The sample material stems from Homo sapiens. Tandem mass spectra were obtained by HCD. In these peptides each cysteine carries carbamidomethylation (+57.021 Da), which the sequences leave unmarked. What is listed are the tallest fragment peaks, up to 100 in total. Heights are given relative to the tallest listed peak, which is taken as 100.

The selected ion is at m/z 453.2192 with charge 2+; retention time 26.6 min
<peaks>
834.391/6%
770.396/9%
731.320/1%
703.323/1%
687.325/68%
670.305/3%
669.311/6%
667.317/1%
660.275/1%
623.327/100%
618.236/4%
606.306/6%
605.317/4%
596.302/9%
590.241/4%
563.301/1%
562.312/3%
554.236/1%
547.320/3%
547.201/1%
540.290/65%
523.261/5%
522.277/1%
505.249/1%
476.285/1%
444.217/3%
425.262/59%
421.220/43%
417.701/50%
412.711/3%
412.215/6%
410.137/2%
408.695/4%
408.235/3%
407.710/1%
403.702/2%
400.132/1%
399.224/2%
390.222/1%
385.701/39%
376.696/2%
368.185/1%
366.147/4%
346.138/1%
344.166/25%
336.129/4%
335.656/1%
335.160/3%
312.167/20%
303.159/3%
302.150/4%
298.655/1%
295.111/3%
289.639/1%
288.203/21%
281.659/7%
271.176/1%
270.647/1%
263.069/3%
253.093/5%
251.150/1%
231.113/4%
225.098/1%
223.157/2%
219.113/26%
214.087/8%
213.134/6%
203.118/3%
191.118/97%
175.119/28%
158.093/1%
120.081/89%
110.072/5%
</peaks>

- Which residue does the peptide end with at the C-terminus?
  The residue is arginine (R).

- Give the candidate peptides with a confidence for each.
  AFM[Oxidation]DHIR [confident, 99%]

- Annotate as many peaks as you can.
  y5-CH4SO (623.327), a2 (191.118), imm F (120.081), y5 (687.325), y4 (540.290), y3 (425.262), y6²⁺ (417.701), precursor-CH4SO²⁺ (421.220), y6-CH4SO²⁺ (385.701), y1 (175.119), b2 (219.113), y5²⁺ (344.166), y2 (288.203), y5-CH4SO²⁺ (312.167), y6-CH4SO (770.396), y5-H2O (669.311), y6 (834.391), int DH (253.093), y4-NH3 (523.261), imm H (110.072), b5 (618.236), y6-H2O²⁺ (408.695), a5 (590.241), b3-CH4SO (302.150), b3 (366.147), int M[Oxidation]D (263.069), y3-NH3 (408.235), y5-NH3 (670.305), precursor-H2O²⁺ (444.217), y5-H2O²⁺ (335.160), int FM[Oxidation] (295.111), int FM[Oxidation]D (410.137), int HI-CO (223.157), b5-CH4SO (554.236), y4-H2O (522.277), y5-NH3²⁺ (335.656), int HI (251.150), int FM[Oxidation]DH (547.201), b6-CH4SO (667.317), a6 (703.323), y2-NH3 (271.176), y4²⁺ (270.647), y1-NH3 (158.093), int DH-CO (225.098), b6 (731.320)

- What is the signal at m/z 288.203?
  That peak, m/z 288.203, is y2: the last 2 residues (IR), charge 1+.

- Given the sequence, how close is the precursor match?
  Calc. m/z 453.2185, error +1.5 ppm.